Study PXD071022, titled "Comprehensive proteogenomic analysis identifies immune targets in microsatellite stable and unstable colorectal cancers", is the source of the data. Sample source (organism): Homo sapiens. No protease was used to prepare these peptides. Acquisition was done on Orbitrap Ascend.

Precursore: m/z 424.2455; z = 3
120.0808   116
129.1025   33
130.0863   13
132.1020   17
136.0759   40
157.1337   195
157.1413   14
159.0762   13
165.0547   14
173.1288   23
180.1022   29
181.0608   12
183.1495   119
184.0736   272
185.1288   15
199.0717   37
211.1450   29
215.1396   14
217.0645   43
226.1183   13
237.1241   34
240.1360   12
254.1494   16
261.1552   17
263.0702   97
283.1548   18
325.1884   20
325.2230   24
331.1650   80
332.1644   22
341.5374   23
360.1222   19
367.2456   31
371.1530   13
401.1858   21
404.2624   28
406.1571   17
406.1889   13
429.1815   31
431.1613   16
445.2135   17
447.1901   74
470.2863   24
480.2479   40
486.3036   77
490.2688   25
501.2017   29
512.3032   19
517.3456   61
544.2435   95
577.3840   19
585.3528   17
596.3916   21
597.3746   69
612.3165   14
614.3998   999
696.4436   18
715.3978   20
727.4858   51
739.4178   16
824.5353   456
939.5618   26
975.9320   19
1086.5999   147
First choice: AIM[Oxidation]DPLPLRTK, probability 99%
Molecular formula: C56H99N15O16S | Precursor mass error: +2.5 ppm | Cleavages seen: 7 of 10 | Source protein: Aryl hydrocarbon receptor (AHR, P35869) | Order taken from the database: A1-I2, R9-K11
Labelled peaks: 614.3998 is y5; 824.5353 is y7; 157.1337 is a2; 1086.5999 is y9; 183.1495 is internal PL-28; 263.0702 is internal M[Oxidation]D; 544.2435 is b5; 447.1901 is b4; 597.3746 is y5-17; 517.3456 is y4; 727.4858 is y6; 480.2479 is b5-64; 129.1025 is y1-18; 367.2456 is internal PLR; 429.1815 is b4-18; 211.1450 is internal PL; 404.2624 is y3; 939.5618 is y8; 470.2863 is y8^2; 332.1644 is b3; 596.3916 is y5-18; 360.1222 is internal M[Oxidation]DP; 577.3840 is internal PLPLR; 185.1288 is b2; 130.0863 is y1-17